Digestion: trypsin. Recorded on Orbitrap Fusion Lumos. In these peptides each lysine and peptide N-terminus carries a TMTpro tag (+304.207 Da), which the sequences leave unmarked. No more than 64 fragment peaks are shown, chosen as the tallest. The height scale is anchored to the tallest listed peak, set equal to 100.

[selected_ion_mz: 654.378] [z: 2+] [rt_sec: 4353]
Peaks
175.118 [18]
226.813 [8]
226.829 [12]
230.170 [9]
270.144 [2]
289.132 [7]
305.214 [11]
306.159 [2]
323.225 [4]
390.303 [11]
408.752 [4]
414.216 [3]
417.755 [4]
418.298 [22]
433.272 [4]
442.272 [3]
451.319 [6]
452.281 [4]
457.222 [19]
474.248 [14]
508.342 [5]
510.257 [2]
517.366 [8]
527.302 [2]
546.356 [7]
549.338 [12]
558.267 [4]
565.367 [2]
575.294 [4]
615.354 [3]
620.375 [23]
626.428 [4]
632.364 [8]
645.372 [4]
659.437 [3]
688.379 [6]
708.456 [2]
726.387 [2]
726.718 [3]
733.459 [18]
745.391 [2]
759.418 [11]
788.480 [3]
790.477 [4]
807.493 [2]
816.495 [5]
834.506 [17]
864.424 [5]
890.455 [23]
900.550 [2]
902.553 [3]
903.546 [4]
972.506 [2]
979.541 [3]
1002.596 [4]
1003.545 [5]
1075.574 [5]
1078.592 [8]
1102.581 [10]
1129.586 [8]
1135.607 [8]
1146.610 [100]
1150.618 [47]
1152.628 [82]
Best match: LMAITPAMR
Match probability: 0.99
Modified residues: only the fixed ones
Cleavages seen: 7 of 8
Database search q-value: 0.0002
Measured neutral mass: 1306.741 Da
Fragment assignments: 175.118 -> y1 | 270.144 -> internal TPA | 289.132 -> y2-NH3 | 305.214 -> intact tag | 306.159 -> y2 | 390.303 -> a1 | 418.298 -> b1 | 457.222 -> y4-NH3 | 474.248 -> y4 | 549.338 -> b2 | 558.267 -> y5-NH3 | 575.294 -> y5 | 620.375 -> b3 | 645.372 -> parent-H2O^2 | 688.379 -> y6 | 733.459 -> b4 | 759.418 -> y7 | 816.495 -> b5-H2O | 834.506 -> b5 | 890.455 -> y8 | 1002.596 -> b7
Apparently also in the isolation window: QLLEAEDLEIQAQR, charge 3, m/z 654.03; its peaks: 546.356 -> b2 | 615.354 -> y5 | 659.437 -> b3 | 788.480 -> b4 | 972.506 -> y8